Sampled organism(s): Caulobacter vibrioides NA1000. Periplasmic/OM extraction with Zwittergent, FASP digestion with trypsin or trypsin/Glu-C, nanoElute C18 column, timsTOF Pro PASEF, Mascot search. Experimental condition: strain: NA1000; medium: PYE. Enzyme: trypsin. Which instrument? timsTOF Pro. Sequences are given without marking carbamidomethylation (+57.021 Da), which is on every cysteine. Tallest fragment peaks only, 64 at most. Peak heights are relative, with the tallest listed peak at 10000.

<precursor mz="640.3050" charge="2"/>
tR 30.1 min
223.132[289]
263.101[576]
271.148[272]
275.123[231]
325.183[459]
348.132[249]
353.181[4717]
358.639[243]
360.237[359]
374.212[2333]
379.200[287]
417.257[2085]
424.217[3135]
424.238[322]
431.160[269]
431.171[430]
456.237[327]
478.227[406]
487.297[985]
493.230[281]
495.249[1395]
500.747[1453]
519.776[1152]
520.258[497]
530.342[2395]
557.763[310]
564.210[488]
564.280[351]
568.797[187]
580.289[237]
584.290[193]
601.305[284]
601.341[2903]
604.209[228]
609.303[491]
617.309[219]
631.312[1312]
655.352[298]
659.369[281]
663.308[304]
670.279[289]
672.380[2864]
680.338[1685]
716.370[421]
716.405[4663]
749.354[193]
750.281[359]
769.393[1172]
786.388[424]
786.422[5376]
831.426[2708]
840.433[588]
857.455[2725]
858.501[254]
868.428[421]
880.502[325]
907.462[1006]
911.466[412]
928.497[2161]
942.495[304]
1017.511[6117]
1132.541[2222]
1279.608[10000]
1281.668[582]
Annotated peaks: 360.237 -> y3 +GKR, 417.257 -> y4 +G, 530.342 -> y5 +I, 716.405 -> y7 +GE, 831.426 -> y8 +D, 1017.511 -> y9 +W, 1132.541 -> y10 +D, 263.101 -> b2 +FD, 564.210 -> b4 +WD, 750.281 -> b6 +GE, 500.747 -> y9-NH3^2, 557.763 -> y10-H2O^2, 431.171 -> b3-H2O, 1279.608 -> prec
Ranking:
- FDWDGEIGGKR, probability 99%
Calculated monoisotopic mass: 1278.5993 Da
Explained intensity: 42%
Bonds covered: 7 of 10
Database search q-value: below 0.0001
Protein match: TonB dependent receptor (CCNA_03615, A0A0H3CDK2)
Position in protein: 340-350
Species: Caulobacter vibrioides
Stretches of unproven order: G5-E6, G9-R11